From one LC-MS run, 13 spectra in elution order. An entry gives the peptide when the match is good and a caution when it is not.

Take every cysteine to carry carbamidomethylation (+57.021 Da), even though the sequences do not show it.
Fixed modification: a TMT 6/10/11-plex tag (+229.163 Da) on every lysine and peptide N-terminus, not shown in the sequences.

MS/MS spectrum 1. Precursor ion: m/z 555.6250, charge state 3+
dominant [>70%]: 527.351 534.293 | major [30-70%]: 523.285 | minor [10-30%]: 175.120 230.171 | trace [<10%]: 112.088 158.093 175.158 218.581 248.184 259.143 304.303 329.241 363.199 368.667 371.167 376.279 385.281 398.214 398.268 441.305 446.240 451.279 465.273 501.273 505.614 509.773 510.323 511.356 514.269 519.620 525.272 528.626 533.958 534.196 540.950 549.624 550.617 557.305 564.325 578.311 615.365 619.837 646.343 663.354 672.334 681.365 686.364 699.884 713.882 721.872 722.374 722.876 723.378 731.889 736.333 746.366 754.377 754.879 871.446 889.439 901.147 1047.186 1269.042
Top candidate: VAQSTGRPEM[+15.9949]STR
Probability: 90%
Molecular formula: C64[13C]4H118N21[15N]O24S | Intensity explained: 41% | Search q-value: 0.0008 | Measured neutral mass: 1663.853 Da
Labelled peaks:
ion	m/z
y1+	175.120
y3+	363.199
y6+	736.333
y6++	368.667
b1+	329.241
b4+	615.365
b7++	465.273
b9++	578.311
y1-NH3+	158.093
y2-NH3+	259.143
y4-CH4SO+	446.240
y6-CH4SO+	672.334
b3-H2O+	510.323
precursor-CH4SO+++	534.293
precursor-H2O+++	549.624
R-NH3 immonium	112.088
intact tag	230.171

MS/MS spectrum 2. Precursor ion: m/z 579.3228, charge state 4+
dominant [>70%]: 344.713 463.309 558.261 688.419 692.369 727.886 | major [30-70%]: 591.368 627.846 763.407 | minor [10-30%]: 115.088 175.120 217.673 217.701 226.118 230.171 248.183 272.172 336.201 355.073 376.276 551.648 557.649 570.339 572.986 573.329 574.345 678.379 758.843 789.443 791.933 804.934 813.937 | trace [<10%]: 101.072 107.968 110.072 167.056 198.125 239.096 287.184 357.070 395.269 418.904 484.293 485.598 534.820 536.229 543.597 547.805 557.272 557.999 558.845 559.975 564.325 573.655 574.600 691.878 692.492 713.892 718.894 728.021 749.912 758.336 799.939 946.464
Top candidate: KHNETADEAATPQSK
Probability: 99%
Molecular formula: C90[13C]12H167N24[15N]3O33 | Intensity explained: 63% | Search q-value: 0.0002 | Measured neutral mass: 2313.262 Da
Labelled peaks:
ion	m/z
y1+	376.276
y2+	463.309
y3+	591.368
y4+	688.419
y4++	344.713
b4++	484.293
b5++	534.820
b6++	570.339
b7++	627.846
b7+++	418.904
b8++	692.369
b9++	727.886
b9+++	485.598
b10++	763.407
b11++	813.937
y3-NH3+	574.345
y3-H2O++	287.184
y4-NH3++	336.201
b9-H2O++	718.894
b11-H2O++	804.934
int. PQ-CO	198.125
int. PQ	226.118
Q immonium	101.072
H immonium	110.072
intact tag	230.171

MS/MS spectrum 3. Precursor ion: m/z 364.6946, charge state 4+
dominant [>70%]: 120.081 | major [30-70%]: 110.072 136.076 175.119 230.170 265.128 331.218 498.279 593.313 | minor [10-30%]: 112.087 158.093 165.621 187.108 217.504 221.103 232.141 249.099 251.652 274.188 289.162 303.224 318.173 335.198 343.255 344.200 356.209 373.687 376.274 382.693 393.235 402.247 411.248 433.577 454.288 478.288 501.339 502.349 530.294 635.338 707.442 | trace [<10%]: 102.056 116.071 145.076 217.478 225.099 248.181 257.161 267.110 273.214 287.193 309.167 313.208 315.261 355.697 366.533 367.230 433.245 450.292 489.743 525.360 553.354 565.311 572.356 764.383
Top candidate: TFDVEHSHVR
Probability: 99%
Molecular formula: C61[13C]4H99N18[15N]O19 | Intensity explained: 55% | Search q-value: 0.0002 | Measured neutral mass: 1454.749 Da
Labelled peaks:
ion	m/z
y1+	175.119
y2+	274.188
y3+	411.248
y4+	498.279
y5+	635.338
y5++	318.173
y6+	764.383
y6++	382.693
y8++	489.743
b1+	331.218
b2+	478.288
b3+	593.313
y1-NH3+	158.093
y2-NH3+	257.161
y3-H2O+	393.235
y5-H2O++	309.167
y6-H2O++	373.687
a1+	303.224
a2+	450.292
int. HS	225.099
int. EH-H2O	249.099
int. EH	267.110
E immonium	102.056
H immonium	110.072
R-NH3 immonium	112.087
F immonium	120.081
intact tag	230.170

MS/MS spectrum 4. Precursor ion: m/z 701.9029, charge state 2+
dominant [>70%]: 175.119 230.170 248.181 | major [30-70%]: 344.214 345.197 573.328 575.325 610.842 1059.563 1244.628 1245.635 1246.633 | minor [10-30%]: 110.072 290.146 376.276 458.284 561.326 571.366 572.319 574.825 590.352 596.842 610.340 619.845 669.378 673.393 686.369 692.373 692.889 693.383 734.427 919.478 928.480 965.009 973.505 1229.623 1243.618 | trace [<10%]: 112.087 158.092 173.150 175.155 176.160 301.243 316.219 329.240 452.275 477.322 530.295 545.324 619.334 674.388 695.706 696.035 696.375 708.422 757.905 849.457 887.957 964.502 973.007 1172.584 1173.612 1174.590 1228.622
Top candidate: NPLDQETK
Probability: 90%
Molecular formula: C55[13C]8H105N13[15N]2O20 | Intensity explained: 21% | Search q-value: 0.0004 | Measured neutral mass: 1401.791 Da
Labelled peaks:
ion	m/z
y1+	376.276
y2+	477.322
y4+	734.427
y5+	849.457
y7++	530.295
b1+	344.214
b4+	669.378
a1+	316.219
precursor-H2O++	692.889
precursor-NH3++	693.383
intact tag	230.170

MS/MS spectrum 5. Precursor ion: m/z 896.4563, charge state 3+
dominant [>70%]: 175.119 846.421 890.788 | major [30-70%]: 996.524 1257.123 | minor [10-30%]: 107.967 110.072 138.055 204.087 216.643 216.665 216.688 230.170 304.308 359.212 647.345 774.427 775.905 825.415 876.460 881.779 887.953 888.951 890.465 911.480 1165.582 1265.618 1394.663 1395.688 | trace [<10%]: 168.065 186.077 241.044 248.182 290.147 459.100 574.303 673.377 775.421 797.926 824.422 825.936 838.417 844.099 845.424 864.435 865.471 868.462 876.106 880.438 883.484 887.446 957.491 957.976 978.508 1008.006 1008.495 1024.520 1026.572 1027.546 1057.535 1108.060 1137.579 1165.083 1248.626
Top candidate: ENTVTHPERPWDQGGITHLDR
Probability: 99%
Molecular formula: C113[13C]4H180N35[15N]O37 | Intensity explained: 64% | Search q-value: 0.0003 | Measured neutral mass: 2686.347 Da
Labelled peaks:
ion	m/z
y1+	175.119
y2+	290.147
y8+	868.462
y9+	996.524
y12+	1394.663
y13++	775.905
y15++	888.951
y17++	1008.006
y18++	1057.535
y19++	1108.060
y20++	1165.083
b1+	359.212
b3+	574.303
b4+	673.377
b5+	774.427
b6+	911.480
b8+	1137.579
b9++	647.345
b12++	846.421
b20++	1257.123
y9-H2O+	978.508
y15-NH3++	880.438
b20-NH3++	1248.626
a6+	883.484
precursor-H2O+++	890.465
precursor-NH3+++	890.788
H immonium	110.072
intact tag	230.170

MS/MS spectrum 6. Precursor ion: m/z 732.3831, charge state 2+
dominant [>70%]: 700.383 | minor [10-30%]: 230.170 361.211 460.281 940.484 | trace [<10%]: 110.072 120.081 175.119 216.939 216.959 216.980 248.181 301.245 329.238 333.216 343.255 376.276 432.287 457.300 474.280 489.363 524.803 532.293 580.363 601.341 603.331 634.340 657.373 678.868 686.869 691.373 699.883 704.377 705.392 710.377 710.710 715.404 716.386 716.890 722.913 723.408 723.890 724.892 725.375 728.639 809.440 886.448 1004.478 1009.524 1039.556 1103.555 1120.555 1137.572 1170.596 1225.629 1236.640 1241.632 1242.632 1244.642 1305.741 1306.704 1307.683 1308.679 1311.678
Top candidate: MVPTGM[+15.9949]GAGLER
Probability: 90%
Molecular formula: C58[13C]4H107N16[15N]O19S2 | Intensity explained: 55% | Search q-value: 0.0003 | Measured neutral mass: 1462.752 Da
Labelled peaks:
ion	m/z
y1+	175.119
y10+	1004.478
y11+	1103.555
b1+	361.211
b2+	460.281
b5+	715.404
y10-CH4SO+	940.484
y11-CH4SO+	1039.556
a1+	333.216
a2+	432.287
precursor-CH4SO++	700.383
intact tag	230.170

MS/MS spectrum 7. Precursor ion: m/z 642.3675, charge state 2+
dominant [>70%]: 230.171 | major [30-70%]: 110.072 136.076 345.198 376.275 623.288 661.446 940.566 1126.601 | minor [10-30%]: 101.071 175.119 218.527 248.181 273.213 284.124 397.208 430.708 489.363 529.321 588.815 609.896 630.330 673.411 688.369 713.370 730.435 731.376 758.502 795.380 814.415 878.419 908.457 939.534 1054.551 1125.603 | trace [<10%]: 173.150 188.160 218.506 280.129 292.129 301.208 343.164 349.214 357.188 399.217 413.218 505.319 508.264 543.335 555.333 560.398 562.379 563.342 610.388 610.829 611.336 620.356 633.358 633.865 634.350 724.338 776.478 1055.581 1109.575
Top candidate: DYDTALK
Probability: 99%
Molecular formula: C52[13C]8H96N10[15N]2O18 | Intensity explained: 41% | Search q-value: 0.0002 | Measured neutral mass: 1282.720 Da
Labelled peaks:
ion	m/z
y1+	376.275
y2+	489.363
y3+	560.398
y4+	661.446
y5+	776.478
y6+	939.534
b1+	345.198
b2+	508.264
b3+	623.288
b4+	724.338
b5+	795.380
b6+	908.457
precursor-H2O++	633.358
precursor-NH3++	633.865
Y immonium	136.076
intact tag	230.171

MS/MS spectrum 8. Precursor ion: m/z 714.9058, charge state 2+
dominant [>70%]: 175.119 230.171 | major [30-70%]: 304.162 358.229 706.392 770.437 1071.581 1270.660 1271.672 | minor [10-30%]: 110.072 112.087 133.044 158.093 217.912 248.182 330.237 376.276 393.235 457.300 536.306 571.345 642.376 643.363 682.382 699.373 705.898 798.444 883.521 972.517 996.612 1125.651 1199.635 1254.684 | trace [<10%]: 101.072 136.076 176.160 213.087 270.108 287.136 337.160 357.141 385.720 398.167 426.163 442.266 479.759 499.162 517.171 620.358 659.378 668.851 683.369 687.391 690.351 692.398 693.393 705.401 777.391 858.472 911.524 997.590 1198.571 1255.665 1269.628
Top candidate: QVNAQLLEER
Probability: 99%
Molecular formula: C58[13C]4H106N17[15N]O20 | Intensity explained: 56% | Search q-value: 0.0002 | Measured neutral mass: 1427.797 Da
Labelled peaks:
ion	m/z
y1+	175.119
y2+	304.162
y5+	659.378
y7+	858.472
y8+	972.517
y9+	1071.581
b1+	358.229
b2+	457.300
b3+	571.345
b4+	642.376
b5+	770.437
b6+	883.521
b7+	996.612
b8+	1125.651
b9+	1254.684
y1-NH3+	158.093
y2-NH3+	287.136
a1+	330.237
precursor-H2O++	705.898
precursor-NH3++	706.392
Q immonium	101.072
R-NH3 immonium	112.087
intact tag	230.171

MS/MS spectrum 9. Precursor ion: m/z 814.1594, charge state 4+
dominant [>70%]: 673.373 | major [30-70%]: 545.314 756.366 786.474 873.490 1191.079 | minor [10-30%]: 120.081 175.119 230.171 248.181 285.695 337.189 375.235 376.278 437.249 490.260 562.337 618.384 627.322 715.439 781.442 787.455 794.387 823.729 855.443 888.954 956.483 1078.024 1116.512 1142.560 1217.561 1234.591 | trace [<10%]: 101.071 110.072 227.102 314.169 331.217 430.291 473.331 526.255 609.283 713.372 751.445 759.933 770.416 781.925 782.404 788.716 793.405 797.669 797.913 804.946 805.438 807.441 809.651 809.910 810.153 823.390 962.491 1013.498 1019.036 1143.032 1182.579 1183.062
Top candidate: TVDQISPEEGTRPHFITCTVEHDSIR
Probability: 99%
Molecular formula: C136[13C]4H222N39[15N]O47S | Intensity explained: 69% | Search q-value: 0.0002 | Measured neutral mass: 3252.608 Da
Labelled peaks:
ion	m/z
y1+	175.119
y3+	375.235
y4+	490.260
y5+	627.322
y5++	314.169
y6+	756.366
y7+	855.443
y8+	956.483
y9+	1116.512
y10+	1217.561
y10++	609.283
y17++	1013.498
y18++	1078.024
y19++	1142.560
y20++	1191.079
y20+++	794.387
y21++	1234.591
y21+++	823.390
b1+	331.217
b2+	430.291
b3+	545.314
b4+	673.373
b6+	873.490
b14++	888.954
b15++	962.491
b16++	1019.036
b17+++	713.372
y20-NH3++	1182.579
precursor-H2O++++	809.651
precursor-NH3++++	809.910
int. PE	227.102
Q immonium	101.071
H immonium	110.072
F immonium	120.081
intact tag	230.171
y21+++ iso1	823.729

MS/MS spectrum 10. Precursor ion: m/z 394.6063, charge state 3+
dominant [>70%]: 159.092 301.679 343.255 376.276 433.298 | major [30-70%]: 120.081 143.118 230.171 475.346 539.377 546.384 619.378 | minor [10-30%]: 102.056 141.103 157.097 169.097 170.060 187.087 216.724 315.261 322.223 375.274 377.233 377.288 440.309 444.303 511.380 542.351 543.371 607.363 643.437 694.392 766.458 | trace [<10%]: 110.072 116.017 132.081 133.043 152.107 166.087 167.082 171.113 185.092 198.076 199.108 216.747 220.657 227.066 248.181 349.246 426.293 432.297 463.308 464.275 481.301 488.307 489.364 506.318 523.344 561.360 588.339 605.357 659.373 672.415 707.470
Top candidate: LPVPAVK
Probability: 99%
Molecular formula: C51[13C]8H102N10[15N]2O12 | Intensity explained: 35% | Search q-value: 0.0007 | Measured neutral mass: 1180.797 Da
Labelled peaks:
ion	m/z
y1+	376.276
y2+	475.346
y3+	546.384
y4+	643.437
y4++	322.223
b1+	343.255
b2+	440.309
b3+	539.377
b5+	707.470
a1+	315.261
a3+	511.380
intact tag	230.171

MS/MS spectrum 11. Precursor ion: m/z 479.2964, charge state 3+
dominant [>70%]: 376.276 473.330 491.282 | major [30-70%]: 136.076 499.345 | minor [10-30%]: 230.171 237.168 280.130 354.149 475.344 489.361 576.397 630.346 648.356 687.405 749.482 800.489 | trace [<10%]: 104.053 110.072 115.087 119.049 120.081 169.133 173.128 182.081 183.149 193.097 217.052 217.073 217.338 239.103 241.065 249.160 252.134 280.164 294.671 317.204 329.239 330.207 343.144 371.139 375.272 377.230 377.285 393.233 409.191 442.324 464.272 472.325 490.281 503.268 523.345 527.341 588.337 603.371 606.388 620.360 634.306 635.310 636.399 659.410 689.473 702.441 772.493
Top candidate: FNPVLYPK
Probability: 99%
Molecular formula: C65[13C]8H112N12[15N]2O15 | Intensity explained: 54% | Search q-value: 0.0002 | Measured neutral mass: 1434.867 Da
Labelled peaks:
ion	m/z
y1+	376.276
y2+	473.330
y2++	237.168
y3+	636.399
y4+	749.482
b2+	491.282
b3+	588.337
b4+	687.405
b5+	800.489
a4+	659.410
a5+	772.493
F immonium	120.081
Y immonium	136.076
intact tag	230.171

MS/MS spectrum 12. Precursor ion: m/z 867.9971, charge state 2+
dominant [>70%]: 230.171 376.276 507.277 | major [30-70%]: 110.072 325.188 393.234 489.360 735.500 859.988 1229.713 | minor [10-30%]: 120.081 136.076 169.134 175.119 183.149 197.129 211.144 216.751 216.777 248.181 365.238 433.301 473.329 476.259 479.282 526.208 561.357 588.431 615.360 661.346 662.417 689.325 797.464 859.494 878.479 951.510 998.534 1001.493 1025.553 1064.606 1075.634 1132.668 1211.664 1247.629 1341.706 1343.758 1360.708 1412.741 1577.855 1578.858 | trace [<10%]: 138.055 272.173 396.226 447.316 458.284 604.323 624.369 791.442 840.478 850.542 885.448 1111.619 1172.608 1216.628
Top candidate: SEGVTTILEEAK
Probability: 50%
Measured neutral mass: 1733.980 Da
Labelled peaks:
ion	m/z
y1+	376.276
y2+	447.316
b11-H2O+	1341.706
precursor-NH3++	859.494
intact tag	230.171
precursor-NH3++ iso1	859.988

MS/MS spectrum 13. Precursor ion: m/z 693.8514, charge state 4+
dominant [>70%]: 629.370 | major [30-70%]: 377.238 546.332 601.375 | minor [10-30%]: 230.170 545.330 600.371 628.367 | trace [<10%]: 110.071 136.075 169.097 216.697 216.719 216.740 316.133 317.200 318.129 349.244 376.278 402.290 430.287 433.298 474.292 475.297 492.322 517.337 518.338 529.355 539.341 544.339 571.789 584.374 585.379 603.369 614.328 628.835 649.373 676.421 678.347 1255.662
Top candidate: IDFVAHDDIPYSSAGSDDVYK
Probability: 60%
Measured neutral mass: 2771.376 Da
Labelled peaks:
ion	m/z
y1+	376.278
y2+	539.341
b8++	571.789
b9+	1255.662
a2+	430.287
H immonium	110.071
Y immonium	136.075
intact tag	230.170

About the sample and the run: In terms of species, the sample is from Rattus norvegicus. The proteins were cleaved with trypsin. MS2 spectra: HCD, acquired on Q Exactive HF.